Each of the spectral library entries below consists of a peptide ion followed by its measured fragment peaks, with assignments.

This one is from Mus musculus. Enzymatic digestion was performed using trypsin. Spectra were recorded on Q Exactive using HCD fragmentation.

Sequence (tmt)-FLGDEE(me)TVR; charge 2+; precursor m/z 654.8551
	116.0710   13
	120.0811   7 imm. F
	136.0759   5
	142.0977   5
	158.0926   9 y1-NH3
	173.1287   7 internal-TV-CO
	173.1498   4
	175.1192   41 y1
	176.1598   6
	186.1532   6
	188.1599   10
	201.1236   5 internal-TV
	230.1704   100 tag ion
	257.1610   6 y2-NH3
	274.1874   5 y2
	315.2595   7
	343.2546   13
	349.2440   17 a1
	356.1456   4
	376.2759   19
	377.2389   27 b1
	442.3232   8
	459.3132   6
	490.3235   12 b2
	507.3164   5
	518.2944   13 y4
	547.3441   8 b3
	565.3547   6
	622.3765   6
	629.3257   7 y5-H2O
	647.3364   49 y5
	662.3715   36 b4
	762.3622   5 y6
	791.4142   17 b5
	819.3842   5 y7
	932.4711   5 y8
	934.4733   7 b6
	1017.5110   4 b7-H2O
	1151.5750   8
	1152.5751   8
Match probability: 0.90